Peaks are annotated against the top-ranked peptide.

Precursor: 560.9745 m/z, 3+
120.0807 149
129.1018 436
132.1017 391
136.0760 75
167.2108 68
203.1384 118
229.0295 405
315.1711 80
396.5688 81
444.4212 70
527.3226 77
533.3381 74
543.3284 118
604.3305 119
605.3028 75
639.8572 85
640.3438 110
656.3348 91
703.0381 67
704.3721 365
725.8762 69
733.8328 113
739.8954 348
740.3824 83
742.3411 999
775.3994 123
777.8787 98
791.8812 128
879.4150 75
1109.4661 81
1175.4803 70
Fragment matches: 132.1017 -> y1+; 203.1384 -> y2+; 315.1711 -> b3+; 527.3226 -> b5+; 604.3305 -> b11++; 639.8572 -> b12++; 704.3721 -> b13++; 739.8954 -> b14++; 775.3994 -> b15++
Rank 1: KADVIKAAHLC[Carbamidomethyl]AEAAL (prob. 0.90)
Modified residues: carbamidomethylation on C11; Molecular formula: C73H125N21O22S; Theoretical neutral mass: 1679.9029 Da; Precursor mass error: -0.7 ppm; Intensity explained: 33%; Cleavages seen: 7 of 15; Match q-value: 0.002; Species: Homo sapiens; Cleavage: one end was not made by the enzyme; Order not shown by the fragments: K1-D3, V4-I5, K6-C11

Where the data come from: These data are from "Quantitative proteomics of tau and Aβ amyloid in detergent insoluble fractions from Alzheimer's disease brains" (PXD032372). In terms of species, the sample is from Homo sapiens. Conditions of this sample: material: frontal cortex; clinical group: Alzheimer's disease. The proteins were cleaved with Lys-N. Instrument: Orbitrap Eclipse (fragmentation by HCD).